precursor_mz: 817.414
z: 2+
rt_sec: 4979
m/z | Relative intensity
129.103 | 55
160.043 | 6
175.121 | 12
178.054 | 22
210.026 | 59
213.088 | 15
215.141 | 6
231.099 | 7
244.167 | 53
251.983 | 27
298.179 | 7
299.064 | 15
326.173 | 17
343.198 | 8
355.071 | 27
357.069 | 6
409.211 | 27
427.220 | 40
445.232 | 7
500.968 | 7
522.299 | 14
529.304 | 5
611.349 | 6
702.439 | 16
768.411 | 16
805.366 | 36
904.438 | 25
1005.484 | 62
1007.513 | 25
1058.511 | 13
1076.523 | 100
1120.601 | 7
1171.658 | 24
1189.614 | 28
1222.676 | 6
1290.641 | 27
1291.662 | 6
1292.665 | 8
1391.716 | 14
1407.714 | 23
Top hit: ETITIATVNNGDMVR (prob. 0.99)
PTMs: none
Formula: C67H116N20O25S
Calculated monoisotopic mass: 1632.8141 Da
Share of listed intensity explained: 42%
Bonds covered: 7 of 14
Observed mass: 1632.813 Da
Order taken from the database: E1-T2, I3-T4, N9-V14
Peak identities:
175.12	y1
213.09	b2-H2O
215.14	int TI
231.10	b2
326.17	b3-H2O
427.22	b4-H2O
445.23	b4
611.35	b6-H2O
805.37	y7
904.44	y8
1005.48	y9
1058.51	y10-H2O
1076.52	y10
1189.61	y11

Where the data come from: Proteins were cut into peptides with trypsin. Acquisition was done on Q Exactive.